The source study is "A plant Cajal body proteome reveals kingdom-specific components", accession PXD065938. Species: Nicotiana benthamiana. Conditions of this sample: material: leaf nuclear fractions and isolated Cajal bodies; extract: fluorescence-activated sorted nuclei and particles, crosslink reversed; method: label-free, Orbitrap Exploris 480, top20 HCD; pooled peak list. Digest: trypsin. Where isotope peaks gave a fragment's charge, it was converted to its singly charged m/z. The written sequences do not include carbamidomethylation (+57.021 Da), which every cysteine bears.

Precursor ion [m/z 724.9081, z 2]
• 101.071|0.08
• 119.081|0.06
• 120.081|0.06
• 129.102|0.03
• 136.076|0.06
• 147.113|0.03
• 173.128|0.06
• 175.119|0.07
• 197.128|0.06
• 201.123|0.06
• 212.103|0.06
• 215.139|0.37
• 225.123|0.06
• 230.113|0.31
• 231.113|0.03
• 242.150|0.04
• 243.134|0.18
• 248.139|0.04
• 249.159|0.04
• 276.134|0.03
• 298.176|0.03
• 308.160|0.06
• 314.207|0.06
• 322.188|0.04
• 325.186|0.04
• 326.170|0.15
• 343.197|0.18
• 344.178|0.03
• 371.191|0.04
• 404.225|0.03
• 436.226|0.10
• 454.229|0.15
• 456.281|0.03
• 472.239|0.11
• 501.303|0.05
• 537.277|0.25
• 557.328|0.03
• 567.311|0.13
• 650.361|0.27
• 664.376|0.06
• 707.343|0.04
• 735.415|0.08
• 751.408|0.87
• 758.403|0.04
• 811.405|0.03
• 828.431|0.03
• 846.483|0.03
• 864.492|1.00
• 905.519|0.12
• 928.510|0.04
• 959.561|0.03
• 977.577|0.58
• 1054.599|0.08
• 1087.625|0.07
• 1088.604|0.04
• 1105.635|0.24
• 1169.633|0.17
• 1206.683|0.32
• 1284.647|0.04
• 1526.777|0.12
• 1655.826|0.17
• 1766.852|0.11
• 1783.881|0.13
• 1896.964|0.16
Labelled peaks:
y1: 175.119
y2: 322.188
y3: 436.226
y4: 537.277
y5: 650.361
y6: 751.408
y7: 864.492
y8: 977.577
y9: 1105.635
y10: 1206.683
b2: 243.134
b3: 344.178
b4: 472.239
y7-H2O: 846.483
y8-H2O: 959.561
y9-H2O: 1087.625
y9-NH3: 1088.604
b2-H2O: 225.123
b3-H2O: 326.170
b4-H2O: 454.229
b5-H2O: 567.311
a2: 215.139
internal TQ-H2O: 212.103
internal TQ: 230.113
internal QL: 242.150
internal ITQ-H2O: 325.186
internal ITQ: 343.197
internal ITQL: 456.281
imm(Q): 101.071
imm(F): 120.081
Suggested sequence: EITQLLTLTNFR, firm, 99%
Intensity explained: 72%; Backbone bonds with an ion: 10 of 11; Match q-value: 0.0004; Residues whose order the peaks leave open: E1-I2